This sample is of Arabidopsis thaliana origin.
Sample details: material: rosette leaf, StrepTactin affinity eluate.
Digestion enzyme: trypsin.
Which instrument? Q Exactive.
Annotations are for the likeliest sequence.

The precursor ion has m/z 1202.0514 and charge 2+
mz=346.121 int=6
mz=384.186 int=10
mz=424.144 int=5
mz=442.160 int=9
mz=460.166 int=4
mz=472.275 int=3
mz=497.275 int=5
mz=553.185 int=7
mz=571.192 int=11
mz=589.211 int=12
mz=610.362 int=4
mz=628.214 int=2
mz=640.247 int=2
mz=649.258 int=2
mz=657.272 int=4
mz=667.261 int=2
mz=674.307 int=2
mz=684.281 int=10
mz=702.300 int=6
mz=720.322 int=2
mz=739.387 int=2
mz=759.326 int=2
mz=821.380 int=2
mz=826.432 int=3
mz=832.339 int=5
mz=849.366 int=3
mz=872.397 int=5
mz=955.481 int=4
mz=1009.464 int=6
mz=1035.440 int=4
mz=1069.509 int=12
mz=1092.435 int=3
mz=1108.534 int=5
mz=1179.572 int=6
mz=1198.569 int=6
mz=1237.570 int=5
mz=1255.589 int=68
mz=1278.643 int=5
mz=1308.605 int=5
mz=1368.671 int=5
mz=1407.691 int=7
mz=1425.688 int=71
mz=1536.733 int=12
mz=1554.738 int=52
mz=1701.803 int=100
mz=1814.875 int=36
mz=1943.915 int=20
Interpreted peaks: 384.19 = y3, 497.28 = y4, 610.36 = y5, 739.39 = y6, 826.43 = y7, 955.48 = y8, 1069.51 = y9, 1198.57 = y10, 1255.59 = y11, 1368.67 = y12, 1425.69 = y13, 1554.74 = y14, 1701.80 = y15, 1814.88 = y16, 1943.92 = y17, 460.17 = b4, 589.21 = b5, 702.30 = b6, 849.37 = b7, 1035.44 = b9, 1237.57 = y11-H2O, 1407.69 = y13-H2O, 1536.73 = y14-H2O, 442.16 = b4-H2O, 571.19 = b5-H2O, 684.28 = b6-H2O, 832.34 = b7-NH3
Possible sequences: {"ENSEEIFEGIGENESEILHVE": "99%"}
PTMs: none
Chemical formula: C102H155N25O42
Calculated monoisotopic mass: 2402.0761 Da
Error: +5.0 ppm
Peptide ends: one end was not made by the enzyme